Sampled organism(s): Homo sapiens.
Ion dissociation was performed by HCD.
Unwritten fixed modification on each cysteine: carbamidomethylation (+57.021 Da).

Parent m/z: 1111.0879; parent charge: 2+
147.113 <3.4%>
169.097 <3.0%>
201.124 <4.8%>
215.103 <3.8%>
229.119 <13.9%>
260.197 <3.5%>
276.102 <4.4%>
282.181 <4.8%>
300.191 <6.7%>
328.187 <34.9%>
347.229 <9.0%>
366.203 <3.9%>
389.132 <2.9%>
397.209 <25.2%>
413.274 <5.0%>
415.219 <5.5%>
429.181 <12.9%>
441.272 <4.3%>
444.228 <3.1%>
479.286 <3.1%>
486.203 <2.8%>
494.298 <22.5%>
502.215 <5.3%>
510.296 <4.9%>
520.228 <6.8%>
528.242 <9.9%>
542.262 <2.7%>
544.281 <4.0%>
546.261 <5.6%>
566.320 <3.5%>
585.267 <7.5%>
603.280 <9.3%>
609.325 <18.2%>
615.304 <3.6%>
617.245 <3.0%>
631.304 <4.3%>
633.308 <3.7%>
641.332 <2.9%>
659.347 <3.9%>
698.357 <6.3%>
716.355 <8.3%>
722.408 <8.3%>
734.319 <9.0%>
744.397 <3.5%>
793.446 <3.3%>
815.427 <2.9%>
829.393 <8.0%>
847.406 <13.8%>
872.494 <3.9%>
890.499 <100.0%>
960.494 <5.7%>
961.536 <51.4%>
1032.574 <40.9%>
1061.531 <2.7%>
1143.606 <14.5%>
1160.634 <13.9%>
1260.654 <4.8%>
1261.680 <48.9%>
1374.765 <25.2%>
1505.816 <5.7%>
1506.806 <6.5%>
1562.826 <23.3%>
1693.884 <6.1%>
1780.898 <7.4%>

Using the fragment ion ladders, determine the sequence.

A neutral mass of 2220.161 Da follows from the precursor at m/z 1111.0879 with charge 2+.

y ions in order from the C-terminus, measured from water plus a proton (19.018):
y1 147.113: +128.095 = K
y2 260.197: +113.084 = L/I
y3 347.229: +87.032 = S
y4 494.298: +147.069 = F
y5 609.325: +115.027 = D
y6 722.408: +113.083 = L/I
y7 793.446: +71.038 = A
y8 890.499: +97.053 = P
y9 961.536: +71.037 = A
y10 1032.574: +71.038 = A
y11 1160.634: +128.060 = Q
y12 1261.680: +101.046 = T
y13 1374.765: +113.085 = L/I
y14 1505.816: +131.051 = M
y15 1562.826: +57.010 = G
y17 1780.898: +218.072 = a gap that could be A + M(+15.99), or M + S
Subtract the last y ion from the whole peptide (MH+): 440.27 = residues not identified by this step

In the b series, reading runs from the N-terminus and begins at a proton (1.007):
b2 229.119: +228.112 = a gap that could be D + L/I, or E + V, or M + P
b3 328.187: +99.068 = V
b4 441.272: +113.085 = L/I
b6 659.347: +218.075 = a gap that could be A + M(+15.99), or M + S
b8 847.406: +188.059 = a gap that could be G + M
b9 960.494: +113.088 = L/I
b10 1061.531: +101.037 = T

So far the sequence reads (228.112 Da)VL(218.075 Da)GMLTQAAPALDFSLK, with masses in place of the unread parts. Any L could be I.

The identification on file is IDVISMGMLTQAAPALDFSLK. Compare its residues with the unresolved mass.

- ID: calculated 228.111, observed 228.112
- SM: calculated 218.073, observed 218.075
Whole peptide: calculated 2220.153 Da, measured 2220.161.

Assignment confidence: 99%
Assignments: 147.113 -> y1+; 169.097 -> internal-AP; 201.124 -> a2+; 215.103 -> internal-DV; 229.119 -> b2+; 260.197 -> y2+; 276.102 -> internal-SMG; 282.181 -> internal-PAL; 300.191 -> a3+; 328.187 -> b3+; 347.229 -> y3+; 397.209 -> internal-PALD; 413.274 -> a4+; 415.219 -> internal-DVIS; 441.272 -> b4+; 494.298 -> y4+; 510.296 -> b5-H2O+; 544.281 -> internal-PALDF; 609.325 -> y5+; 641.332 -> b6-H2O+; 659.347 -> b6+; 698.357 -> b7-H2O+; 722.408 -> y6+; 744.397 -> y14-H2O++; 793.446 -> y7+; 829.393 -> b8-H2O+; 847.406 -> b8+; 872.494 -> y8-H2O+; 890.499 -> y8+; 960.494 -> b9+; 961.536 -> y9+; 1032.574 -> y10+; 1061.531 -> b10+; 1143.606 -> y11-NH3+; 1160.634 -> y11+; 1261.680 -> y12+; 1374.765 -> y13+; 1505.816 -> y14+; 1562.826 -> y15+; 1780.898 -> y17+